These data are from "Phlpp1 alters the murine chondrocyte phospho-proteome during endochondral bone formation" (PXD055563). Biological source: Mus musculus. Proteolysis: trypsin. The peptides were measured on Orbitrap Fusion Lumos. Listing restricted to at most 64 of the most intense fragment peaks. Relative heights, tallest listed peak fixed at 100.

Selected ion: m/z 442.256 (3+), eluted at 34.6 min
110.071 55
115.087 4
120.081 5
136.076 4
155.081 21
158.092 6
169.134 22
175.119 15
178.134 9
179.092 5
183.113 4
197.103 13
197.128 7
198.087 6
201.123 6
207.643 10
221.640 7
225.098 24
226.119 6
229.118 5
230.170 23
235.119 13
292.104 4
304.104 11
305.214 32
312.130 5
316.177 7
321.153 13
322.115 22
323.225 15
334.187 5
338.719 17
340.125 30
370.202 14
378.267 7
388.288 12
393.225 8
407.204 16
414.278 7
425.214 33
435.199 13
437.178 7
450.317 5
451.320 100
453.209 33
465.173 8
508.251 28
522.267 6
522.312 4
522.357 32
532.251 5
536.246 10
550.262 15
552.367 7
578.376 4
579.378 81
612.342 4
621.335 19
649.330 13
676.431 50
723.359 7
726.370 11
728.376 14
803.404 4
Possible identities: {"IDSHPVPGAK[TMTpro]": 0.99}
PTMs: a TMTpro tag on K10
Formula: C53[13C]7H98N14[15N]2O17
Calculated monoisotopic mass: 1323.7471 Da
Intensity explained: 70%
Bonds covered: 7 of 9
From protein: Sushi domain containing 5 (Susd5, G3UW60)
Protein positions: 114-123
Observed mass: 1323.746 Da
Residues the ladder does not order: I1-D2, S3-H4
Ions assigned:
451.320,y1
522.357,y2
579.378,y3
676.431,y4
338.719,y4^2+
229.118,b2
453.209,b4
550.262,b5
649.330,b6
803.404,b8
435.199,b4-H2O
532.251,b5-H2O
728.376,b7-H2O
201.123,a2
425.214,a4
522.267,a5
621.335,a6
155.081,int. PG
169.134,int. PV-CO
197.103,int. SH-CO
197.128,int. PV
225.098,int. SH
226.119,int. PGA
235.119,int. HP
322.115,int. DSH-H2O
334.187,int. HPV
340.125,int. DSH
437.178,int. DSHP
110.071,H immonium
305.214,intact tag